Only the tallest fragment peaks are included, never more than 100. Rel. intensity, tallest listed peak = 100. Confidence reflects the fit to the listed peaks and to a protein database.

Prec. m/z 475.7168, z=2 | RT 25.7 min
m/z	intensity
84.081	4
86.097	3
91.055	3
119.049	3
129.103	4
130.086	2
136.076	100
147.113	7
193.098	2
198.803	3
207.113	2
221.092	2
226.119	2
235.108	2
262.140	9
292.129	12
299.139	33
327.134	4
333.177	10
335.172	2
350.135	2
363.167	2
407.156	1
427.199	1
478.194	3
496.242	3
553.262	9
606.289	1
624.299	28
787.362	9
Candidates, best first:
1) YYAGYADK [very high]
Bonds covered: 7 of 7
Labelled peaks: 84.081: immonium K-NH3 | 129.103: y1-H2O | 130.086: y1-NH3 | 136.076: immonium Y | 147.113: y1 | 193.098: GY-CO internal | 207.113: YA-CO internal | 221.092: GY internal | 235.108: YA internal | 262.140: y2 | 292.129: YAG internal | 299.139: a2 | 327.134: b2 | 333.177: y3 | 350.135: YAD internal | 363.167: AGYA internal | 407.156: GYAD internal | 496.242: y4 | 553.262: y5 | 606.289: y6-H2O | 624.299: y6 | 787.362: y7

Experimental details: The origin of the sample is Schistosoma mansoni. The protein sample was treated with trypsin for digestion.